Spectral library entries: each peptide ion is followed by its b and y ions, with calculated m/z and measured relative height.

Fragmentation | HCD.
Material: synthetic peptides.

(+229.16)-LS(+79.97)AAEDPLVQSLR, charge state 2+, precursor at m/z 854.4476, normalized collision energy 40
[
* {175.119, 19} y1
* {288.203, 3} y2
* {343.254, 17} b1
* {375.235, 4} y3
* {503.294, 4} y4
* {510.253, 2} b2
* {602.362, 3} y5
* {652.327, 2} b4
* {781.369, 2} b5
* {812.499, 100} y7
* {896.396, 5} b6
* {927.526, 3} y8
* {1056.568, 1} y9
* {1127.605, 2} y10
* {1198.643, 3} y11
]

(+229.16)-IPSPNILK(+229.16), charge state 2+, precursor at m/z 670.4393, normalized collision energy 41
[
* {343.254, 100} b1
* {376.276, 90} y1
* {407.273, 3} y5(2+)
* {440.307, 5} b2
* {489.360, 79} y2
* {527.339, 12} b3
* {602.444, 29} y3
* {716.487, 19} y4
* {738.435, 12} b5
* {813.540, 63} y5
* {851.519, 5} b6
* {900.572, 18} y6
* {964.603, 3} b7
* {997.624, 63} y7
]

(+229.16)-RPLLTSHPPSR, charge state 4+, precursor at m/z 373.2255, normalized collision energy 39
[
* {175.119, 38} y1
* {180.106, 4} y3(2+)
* {193.639, 2} b1(2+)
* {228.632, 29} y4(2+)
* {262.151, 7} y2
* {298.708, 5} b3(2+)
* {355.250, 6} b4(2+)
* {359.204, 100} y3
* {386.271, 8} b1
* {405.774, 12} b5(2+)
* {449.290, 16} b6(2+)
* {456.257, 44} y4
* {517.819, 2} b7(2+)
* {596.408, 3} b3
* {709.492, 1} b4
* {810.540, 4} b5
* {897.572, 4} b6
]

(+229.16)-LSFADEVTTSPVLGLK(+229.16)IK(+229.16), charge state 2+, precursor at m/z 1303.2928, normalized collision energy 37
[
* {343.254, 42} b1
* {376.276, 65} y1
* {430.286, 36} b2
* {489.360, 24} y2
* {577.355, 29} b3
* {648.392, 24} b4
* {706.984, 10} y9(2+)
* {757.508, 7} y10(2+)
* {763.419, 100} b5
* {846.618, 32} y3
* {892.461, 66} b6
* {959.702, 11} y4
* {991.530, 47} b7
* {1016.723, 51} y5
* {1059.117, 14} b16(2+)
* {1092.578, 30} b8
* {1129.807, 33} y6
* {1193.625, 15} b9
* {1280.657, 22} b10
* {1325.928, 55} y8
* {1412.960, 20} y9
* {1476.778, 7} b12
* {1514.008, 17} y10
* {1615.056, 22} y11
]

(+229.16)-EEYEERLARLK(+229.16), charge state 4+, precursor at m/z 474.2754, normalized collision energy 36
[
* {329.233, 23} y6(3+)
* {358.753, 12} y4(2+)
* {359.213, 23} b1
* {372.247, 100} y7(3+)
* {376.276, 36} y1
* {415.295, 25} y5(2+)
* {469.247, 17} b9(3+)
* {469.615, 34} y9(3+)
* {488.255, 63} b2
* {489.360, 20} y2
* {512.630, 14} y10(3+)
* {533.256, 11} b6(2+)
* {589.798, 3} b7(2+)
* {625.317, 10} b8(2+)
* {651.319, 33} b3
* {768.441, 2} y10(2+)
* {780.361, 39} b4
* {909.404, 2} b5
]

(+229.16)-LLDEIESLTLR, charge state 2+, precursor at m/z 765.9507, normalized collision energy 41
[
* {175.119, 99} y1
* {288.203, 15} y2
* {343.254, 78} b1
* {389.251, 11} y3
* {456.338, 27} b2
* {502.335, 9} y4
* {571.365, 88} b3
* {589.367, 55} y5
* {700.408, 100} b4
* {718.409, 12} y6
* {813.492, 47} b5
* {831.493, 29} y7
* {942.535, 58} b6
* {960.536, 65} y8
* {1029.567, 36} b7
* {1075.563, 28} y9
* {1142.651, 5} b8
* {1188.647, 36} y10
* {1243.698, 4} b9
]

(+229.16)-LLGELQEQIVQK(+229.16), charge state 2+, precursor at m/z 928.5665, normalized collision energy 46
[
* {343.254, 100} b1
* {376.276, 37} y1
* {456.338, 37} b2
* {504.334, 24} y2
* {513.360, 32} b3
* {603.403, 16} y3
* {642.402, 76} b4
* {716.487, 4} y4
* {755.486, 20} b5
* {844.545, 1} y5
* {883.545, 13} b6
* {1012.588, 9} b7
* {1140.646, 4} b8
]

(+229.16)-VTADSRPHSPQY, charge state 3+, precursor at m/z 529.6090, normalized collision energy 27
[
* {182.081, 17} y1
* {310.140, 3} y2
* {329.239, 3} b1
* {407.193, 25} y3
* {430.245, 6} b6(2+)
* {486.238, 35} y8(2+)
* {494.225, 9} y4
* {501.323, 2} b3
* {547.301, 36} b8(2+)
* {590.817, 81} b9(2+)
* {616.350, 100} b4
* {639.344, 3} b10(2+)
* {703.382, 39} b5
* {728.336, 2} y6
]

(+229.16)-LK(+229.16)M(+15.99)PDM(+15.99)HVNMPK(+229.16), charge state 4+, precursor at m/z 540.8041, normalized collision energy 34
[
* {237.168, 10} y2(2+)
* {343.254, 2} b1
* {350.760, 3} b2(2+)
* {376.276, 12} y1
* {424.277, 4} b3(2+)
* {448.579, 7} b7(3+)
* {473.328, 100} y2
* {481.602, 4} b8(3+)
* {519.616, 12} b9(3+)
* {530.317, 27} b5(2+)
* {551.291, 6} y7(2+)
* {563.296, 7} b10(3+)
* {603.835, 6} b6(2+)
* {604.369, 7} y3
* {672.364, 6} b7(2+)
* {718.412, 13} y4
* {817.480, 1} y5
]

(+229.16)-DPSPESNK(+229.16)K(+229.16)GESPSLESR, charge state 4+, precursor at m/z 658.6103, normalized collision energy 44
[
* {175.119, 36} y1
* {262.151, 72} y2
* {345.197, 100} b1
* {391.194, 4} y3
* {442.250, 8} b2
* {504.278, 4} y4
* {529.282, 22} b3
* {557.661, 2} b9(3+)
* {559.330, 1} y11(3+)
* {576.668, 1} b10(3+)
* {591.310, 4} y5
* {619.682, 5} b11(3+)
* {626.355, 3} y13(3+)
* {648.693, 4} b12(3+)
* {657.359, 2} b8(2+)
* {659.862, 4} y10(2+)
* {688.362, 19} y6
* {701.720, 5} y15(3+)
* {710.055, 3} b14(3+)
* {730.730, 1} y16(3+)
* {755.377, 8} b5
* {763.081, 4} y17(3+)
* {775.394, 21} y7
* {842.409, 3} b6
* {904.437, 4} y8
* {939.028, 2} y13(2+)
* {956.452, 4} b7
* {961.458, 17} y9
* {1052.076, 3} y15(2+)
* {1318.716, 3} y10
]

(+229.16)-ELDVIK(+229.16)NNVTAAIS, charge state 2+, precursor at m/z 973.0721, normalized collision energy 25
[
* {359.213, 5} b1
* {472.297, 4} b2
* {587.324, 18} b3
* {686.392, 6} b4
* {692.914, 6} b8(2+)
* {742.448, 20} b9(2+)
* {792.972, 20} b10(2+)
* {793.969, 4} y13(2+)
* {799.476, 4} b5
* {828.490, 34} b11(2+)
* {864.009, 75} b12(2+)
* {920.551, 100} b13(2+)
* {1146.668, 3} y9
* {1259.752, 2} y10
* {1358.820, 4} y11
* {1473.847, 3} y12
]

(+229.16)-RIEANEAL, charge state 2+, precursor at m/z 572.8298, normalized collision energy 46
[
* {132.102, 85} y1
* {203.139, 22} y2
* {350.221, 20} b4(2+)
* {386.271, 49} b1
* {407.243, 95} b5(2+)
* {471.764, 44} b6(2+)
* {499.355, 7} b2
* {628.398, 55} b3
* {699.435, 40} b4
* {813.478, 100} b5
* {942.521, 25} b6
]

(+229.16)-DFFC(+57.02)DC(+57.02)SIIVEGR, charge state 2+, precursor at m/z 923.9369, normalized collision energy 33
[
* {175.119, 20} y1
* {232.140, 50} y2
* {345.197, 52} b1
* {361.183, 9} y3
* {460.251, 14} y4
* {492.266, 27} b2
* {573.336, 10} y5
* {639.334, 19} b3
* {686.420, 100} y6
* {773.452, 6} y7
* {799.365, 7} b4
* {914.392, 35} b5
* {933.482, 49} y8
* {1048.509, 9} y9
* {1208.540, 12} y10
* {1274.538, 11} b8
* {1355.608, 10} y11
* {1387.622, 11} b9
* {1486.691, 5} b10
* {1502.677, 16} y12
]